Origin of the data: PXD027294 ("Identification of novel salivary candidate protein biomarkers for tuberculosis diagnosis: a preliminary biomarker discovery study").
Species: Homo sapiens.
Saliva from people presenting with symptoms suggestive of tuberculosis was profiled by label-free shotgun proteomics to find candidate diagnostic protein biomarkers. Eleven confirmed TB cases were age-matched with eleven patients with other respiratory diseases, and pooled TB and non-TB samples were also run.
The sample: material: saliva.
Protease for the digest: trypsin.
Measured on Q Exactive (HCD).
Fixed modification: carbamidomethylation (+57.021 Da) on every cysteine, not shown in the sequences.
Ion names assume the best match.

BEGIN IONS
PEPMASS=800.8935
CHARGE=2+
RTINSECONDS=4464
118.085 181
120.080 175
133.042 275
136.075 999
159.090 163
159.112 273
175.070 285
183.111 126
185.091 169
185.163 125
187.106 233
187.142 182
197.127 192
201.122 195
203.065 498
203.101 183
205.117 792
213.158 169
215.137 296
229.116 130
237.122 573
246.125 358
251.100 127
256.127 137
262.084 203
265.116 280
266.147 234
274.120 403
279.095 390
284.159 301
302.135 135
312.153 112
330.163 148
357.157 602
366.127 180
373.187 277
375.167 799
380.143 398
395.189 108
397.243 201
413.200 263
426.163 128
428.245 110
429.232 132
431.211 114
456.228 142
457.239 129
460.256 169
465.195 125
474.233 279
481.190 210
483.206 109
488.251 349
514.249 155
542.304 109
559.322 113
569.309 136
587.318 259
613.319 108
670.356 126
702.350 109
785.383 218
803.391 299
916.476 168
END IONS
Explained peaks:
mz,ion
118.09,y1+
133.04,C(cam) immonium
136.08,Y immonium
187.11,y2-H2O+
187.14,a2+
197.13,b2-H2O+
205.12,y2+
215.14,b2+
302.14,y3-H2O+
312.15,internal-TDL-H2O
330.16,internal-TDL
357.16,b3-H2O+
366.13,internal-YDS
373.19,internal-CLV
375.17,b3+
380.14,internal-TYD
429.23,internal-LVTD
431.21,internal-TDLT
460.26,a4+
465.20,y4-H2O+
474.23,internal-TCLV
481.19,internal-TTYD
483.21,y4+
488.25,b4+
559.32,a5+
569.31,b5-H2O+
587.32,b5+
670.36,b6-H2O+
785.38,b7-H2O+
803.39,b7+
916.48,b8+
First choice: LTCLVTDLTTYDSV
Chance of being right: 99%
PTMs: only the fixed ones; Calculated mass: 1599.7702 Da; Mass error: +1.4 ppm; Bond coverage: 9 of 13; Termini: one end was not made by the enzyme; Order taken from the database: L1-T2, T6-D7, Y11-D12